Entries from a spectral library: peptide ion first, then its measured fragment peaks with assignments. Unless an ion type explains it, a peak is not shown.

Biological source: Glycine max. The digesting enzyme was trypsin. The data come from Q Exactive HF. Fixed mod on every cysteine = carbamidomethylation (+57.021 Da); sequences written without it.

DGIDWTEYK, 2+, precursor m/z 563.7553
| 84.081 | 0.05 | (imm(K-NH3))
| 86.097 | 1.00 | (imm(L/I))
| 88.040 | 0.06 | (a1)
| 129.102 | 0.08 | (y1-H2O)
| 130.086 | 0.04 | (y1-NH3)
| 136.075 | 0.07 | (imm(Y))
| 145.060 | 0.05 | (a2)
| 147.112 | 0.09 | (y1)
| 159.091 | 0.07 | (imm(W))
| 173.056 | 0.07 | (b2)
| 201.123 | 0.01 | (int. ID-CO)
| 229.118 | 0.04 | (int. ID)
| 231.098 | 0.05 | (int. TE)
| 258.144 | 0.04 | (a3)
| 274.118 | 0.04 | (int. DW-CO)
| 286.139 | 0.04 | (b3)
| 292.165 | 0.02 | (y2-H2O)
| 302.112 | 0.06 | (int. DW)
| 310.175 | 0.21 | (y2)
| 385.151 | 0.04 | (int. DWT-H2O)
| 401.166 | 0.02 | (b4)
| 403.161 | 0.03 | (int. DWT)
| 417.175 | 0.01 | (int. WTE)
| 421.207 | 0.06 | (y3-H2O)
| 439.218 | 0.04 | (y3)
| 522.253 | 0.01 | (y4-H2O)
| 540.265 | 0.11 | (y4)
| 726.345 | 0.09 | (y5)
| 841.370 | 0.17 | (y6)
Certainty: firm